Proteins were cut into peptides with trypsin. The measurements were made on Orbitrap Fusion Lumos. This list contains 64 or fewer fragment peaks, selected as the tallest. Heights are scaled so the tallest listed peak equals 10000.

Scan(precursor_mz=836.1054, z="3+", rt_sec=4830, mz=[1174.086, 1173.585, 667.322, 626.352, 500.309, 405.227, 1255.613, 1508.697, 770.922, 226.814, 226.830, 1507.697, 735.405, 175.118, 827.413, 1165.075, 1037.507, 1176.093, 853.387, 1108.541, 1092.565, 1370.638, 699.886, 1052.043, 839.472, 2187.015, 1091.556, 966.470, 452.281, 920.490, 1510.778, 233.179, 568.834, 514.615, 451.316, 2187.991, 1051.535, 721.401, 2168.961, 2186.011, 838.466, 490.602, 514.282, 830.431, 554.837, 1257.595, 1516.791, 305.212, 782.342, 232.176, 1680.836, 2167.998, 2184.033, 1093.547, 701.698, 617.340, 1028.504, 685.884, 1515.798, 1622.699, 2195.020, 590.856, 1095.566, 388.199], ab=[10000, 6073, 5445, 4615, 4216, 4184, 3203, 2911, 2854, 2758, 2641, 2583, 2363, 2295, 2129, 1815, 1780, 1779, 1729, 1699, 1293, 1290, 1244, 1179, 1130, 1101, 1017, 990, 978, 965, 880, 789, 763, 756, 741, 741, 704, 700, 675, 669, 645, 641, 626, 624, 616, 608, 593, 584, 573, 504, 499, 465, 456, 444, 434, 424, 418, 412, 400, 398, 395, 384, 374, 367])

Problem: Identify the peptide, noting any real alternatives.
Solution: (+304.21)-FK(+304.21)DHDFAAIADFDMVR
Assignment confidence: 99%
Runners-up: none

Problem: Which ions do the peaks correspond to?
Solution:
175.118: y1
305.212: cleaved tag
388.199: y3-17
405.227: y3
452.281: b1
500.309: b3^2
568.834: b4^2
617.340: b5-18^2
626.352: b5^2
667.322: y5
699.886: b6^2
735.405: b7^2
770.922: b8^2
782.342: y6
830.431: precursor-17^3
853.387: y7
920.490: b11^2
966.470: y8
1037.507: y9
1051.535: b13^2
1052.043: b13^2+i
1108.541: y10
1255.613: y11
1370.638: y12
1507.697: y13
1508.697: y13+i

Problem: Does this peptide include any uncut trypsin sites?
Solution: 1, after K2.

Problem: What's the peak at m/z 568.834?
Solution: The signal at m/z 568.834 corresponds to b4^2, namely the first 4 residues (FKDH), charge 2+.

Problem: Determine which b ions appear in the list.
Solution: b1, b3, b4, b5, b6, b7, b8, b11 and b13.

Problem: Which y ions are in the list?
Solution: y1, y3, y5, y6, y7, y8, y9, y10, y11, y12 and y13.